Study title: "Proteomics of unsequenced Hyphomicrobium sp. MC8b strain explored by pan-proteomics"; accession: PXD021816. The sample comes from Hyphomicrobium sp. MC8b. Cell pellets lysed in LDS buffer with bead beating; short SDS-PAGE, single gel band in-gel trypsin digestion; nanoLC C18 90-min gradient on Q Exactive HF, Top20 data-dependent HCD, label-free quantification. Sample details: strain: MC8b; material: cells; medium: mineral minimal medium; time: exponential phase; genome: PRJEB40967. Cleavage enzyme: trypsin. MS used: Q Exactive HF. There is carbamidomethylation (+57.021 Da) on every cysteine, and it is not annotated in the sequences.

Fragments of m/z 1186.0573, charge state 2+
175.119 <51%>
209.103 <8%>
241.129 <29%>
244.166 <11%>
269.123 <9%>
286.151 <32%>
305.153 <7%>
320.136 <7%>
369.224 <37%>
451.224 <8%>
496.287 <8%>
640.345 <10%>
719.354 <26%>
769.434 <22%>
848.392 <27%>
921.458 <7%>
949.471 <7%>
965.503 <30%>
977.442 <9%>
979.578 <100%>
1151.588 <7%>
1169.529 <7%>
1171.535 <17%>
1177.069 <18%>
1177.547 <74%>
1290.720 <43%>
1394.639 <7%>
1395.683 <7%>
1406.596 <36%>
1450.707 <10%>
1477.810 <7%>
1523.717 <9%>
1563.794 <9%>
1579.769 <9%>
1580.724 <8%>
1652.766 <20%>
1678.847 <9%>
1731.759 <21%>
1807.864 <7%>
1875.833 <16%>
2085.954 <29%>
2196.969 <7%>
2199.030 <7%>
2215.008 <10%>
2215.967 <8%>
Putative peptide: REPLGSPVEWNEEESYFFR, firm, 99%
Calculated monoisotopic mass: 2370.0917 Da
Error: +3.5 ppm
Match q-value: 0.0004
From protein: Methionine--tRNA ligase (metG, A0A1I7NWB5)
Location: 148-166
Order not shown by the fragments: P3-L4, G5-S6, P7-E9, N11-E12, S15-F18
Annotation:
  175.119 y1
  269.123 b2-NH3
  286.151 b2
  496.287 b4
  640.345 b6
  719.354 y5
  848.392 y6
  965.503 b9
  977.442 y7
  1151.588 b10
  1177.069 p-H2O(2+)
  1177.547 p-NH3(2+)
  1406.596 y10
  1523.717 b13
  1652.766 b14
  1731.759 y13
  1875.833 y15
  2085.954 y17
  2196.969 b18
  2215.008 y18